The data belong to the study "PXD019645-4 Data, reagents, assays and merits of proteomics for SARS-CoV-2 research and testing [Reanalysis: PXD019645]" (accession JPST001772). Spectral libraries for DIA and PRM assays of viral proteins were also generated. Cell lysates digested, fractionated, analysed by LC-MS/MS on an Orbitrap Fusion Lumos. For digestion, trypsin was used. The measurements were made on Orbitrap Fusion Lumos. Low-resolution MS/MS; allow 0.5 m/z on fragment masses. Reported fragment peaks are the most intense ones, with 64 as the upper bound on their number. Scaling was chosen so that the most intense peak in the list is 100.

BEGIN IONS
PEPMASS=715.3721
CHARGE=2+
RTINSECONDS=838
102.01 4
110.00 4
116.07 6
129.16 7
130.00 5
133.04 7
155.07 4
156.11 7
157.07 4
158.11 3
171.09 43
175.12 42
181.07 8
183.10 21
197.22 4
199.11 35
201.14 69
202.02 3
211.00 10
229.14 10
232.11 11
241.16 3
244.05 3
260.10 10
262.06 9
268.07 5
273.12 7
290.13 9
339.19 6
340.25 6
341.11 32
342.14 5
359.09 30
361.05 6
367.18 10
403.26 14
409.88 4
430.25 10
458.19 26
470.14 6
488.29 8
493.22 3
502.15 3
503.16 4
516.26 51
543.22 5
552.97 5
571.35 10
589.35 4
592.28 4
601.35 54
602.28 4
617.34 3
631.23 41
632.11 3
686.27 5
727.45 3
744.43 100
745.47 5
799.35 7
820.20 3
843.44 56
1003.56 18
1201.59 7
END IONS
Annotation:
- 175.12: y1
- 290.13: y2
- 403.26: y3
- 516.26: y4
- 631.23: y5
- 744.43: y6
- 843.44: y7
- 1003.56: y8
- 552.97: y9^2+
- 1201.59: y10
- 601.35: y10^2+
- 229.14: b2
- 686.27: b6
- 799.35: b7
- 273.12: y2-NH3
- 727.45: y6-NH3
- 211.00: b2-H2O
- 102.01: a1
- 201.14: a2
- 632.11: y5 M+1
- 745.47: y6 M+1
Proposed sequence: EVPTC(+57.02)VIDIIDR
Confidence in the match: 0.99
Modified residues: carbamidomethylation on C5
Calculated monoisotopic mass: 1428.7283 Da
Precursor error: +1.0 ppm
Precursor neutral mass: 1428.730 Da
Order not fixed by the main ion series: E1-V2